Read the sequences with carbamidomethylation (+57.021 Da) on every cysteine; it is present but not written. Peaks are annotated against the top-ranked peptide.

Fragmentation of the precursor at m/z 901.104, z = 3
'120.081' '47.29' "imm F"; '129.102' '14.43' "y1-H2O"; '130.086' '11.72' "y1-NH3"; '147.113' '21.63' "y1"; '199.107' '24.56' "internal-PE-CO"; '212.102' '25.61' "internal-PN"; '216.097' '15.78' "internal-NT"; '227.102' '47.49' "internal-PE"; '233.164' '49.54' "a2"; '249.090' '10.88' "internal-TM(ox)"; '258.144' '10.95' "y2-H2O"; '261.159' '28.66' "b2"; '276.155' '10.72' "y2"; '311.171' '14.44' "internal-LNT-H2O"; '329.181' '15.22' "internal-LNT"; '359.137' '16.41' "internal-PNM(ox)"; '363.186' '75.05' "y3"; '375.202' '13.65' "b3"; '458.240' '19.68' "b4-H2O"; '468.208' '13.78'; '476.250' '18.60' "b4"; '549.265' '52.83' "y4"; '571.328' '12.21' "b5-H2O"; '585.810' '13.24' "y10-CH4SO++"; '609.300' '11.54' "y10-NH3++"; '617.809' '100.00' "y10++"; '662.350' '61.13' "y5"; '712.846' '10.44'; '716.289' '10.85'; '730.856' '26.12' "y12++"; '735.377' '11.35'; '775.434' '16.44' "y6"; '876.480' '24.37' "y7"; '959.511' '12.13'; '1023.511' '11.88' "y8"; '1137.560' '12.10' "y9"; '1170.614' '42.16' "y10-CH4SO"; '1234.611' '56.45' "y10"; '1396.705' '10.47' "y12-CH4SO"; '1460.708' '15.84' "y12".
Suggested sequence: FLNTLYTM(ox)GPSPEPNM(ox)TILWSEK (confidence 0.99)
Mods: oxidation on M8 and oxidation on M16; Theoretical neutral mass: 2700.2815 Da; Share of listed intensity explained: 94%

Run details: Digestion: trypsin. For these measurements the instrument was Q Exactive and fragmentation was done by HCD.